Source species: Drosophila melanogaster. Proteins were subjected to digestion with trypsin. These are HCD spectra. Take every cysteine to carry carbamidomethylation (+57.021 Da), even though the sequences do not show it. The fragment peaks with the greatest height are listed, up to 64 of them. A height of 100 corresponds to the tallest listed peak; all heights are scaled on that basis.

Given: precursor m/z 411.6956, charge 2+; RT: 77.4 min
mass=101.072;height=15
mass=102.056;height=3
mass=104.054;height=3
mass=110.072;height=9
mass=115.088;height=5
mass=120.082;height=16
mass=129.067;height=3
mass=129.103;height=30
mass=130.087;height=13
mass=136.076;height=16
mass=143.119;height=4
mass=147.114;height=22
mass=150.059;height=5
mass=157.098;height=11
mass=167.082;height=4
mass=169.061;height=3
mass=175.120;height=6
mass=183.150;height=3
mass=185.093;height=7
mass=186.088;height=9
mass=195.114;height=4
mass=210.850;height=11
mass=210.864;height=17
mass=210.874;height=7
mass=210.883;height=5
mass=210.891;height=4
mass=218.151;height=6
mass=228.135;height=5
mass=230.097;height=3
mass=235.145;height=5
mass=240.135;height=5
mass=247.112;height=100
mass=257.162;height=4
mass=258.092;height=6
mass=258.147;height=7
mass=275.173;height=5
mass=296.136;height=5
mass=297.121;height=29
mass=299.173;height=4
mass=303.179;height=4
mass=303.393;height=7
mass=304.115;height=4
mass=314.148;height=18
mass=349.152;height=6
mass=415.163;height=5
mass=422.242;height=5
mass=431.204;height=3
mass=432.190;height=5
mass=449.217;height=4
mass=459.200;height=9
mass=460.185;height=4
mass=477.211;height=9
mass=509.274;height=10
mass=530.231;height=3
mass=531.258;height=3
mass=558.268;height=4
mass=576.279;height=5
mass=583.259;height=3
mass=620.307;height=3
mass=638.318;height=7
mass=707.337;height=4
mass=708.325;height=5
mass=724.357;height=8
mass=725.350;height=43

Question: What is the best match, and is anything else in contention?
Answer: QGQYVPM
Match probability: 98%

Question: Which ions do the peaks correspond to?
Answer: 101.072 -> a1+, 104.054 -> imm(M), 136.076 -> imm(Y), 150.059 -> y1+, 169.061 -> b2-NH3+, 186.088 -> b2+, 247.112 -> y2+, 296.136 -> b3-H2O+, 297.121 -> b3-NH3+, 314.148 -> b3+, 349.152 -> internal GQY, 449.217 -> a4+, 459.200 -> b4-H2O+, 460.185 -> b4-NH3+, 477.211 -> b4+, 558.268 -> b5-H2O+, 576.279 -> b5+

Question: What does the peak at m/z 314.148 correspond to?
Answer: The identity of the m/z 314.148 peak is b3+: the first 3 residues (QGQ), charge 1+.

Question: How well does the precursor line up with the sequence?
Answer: Compared with the calculated m/z (411.6944), the error amounts to +3.0 ppm.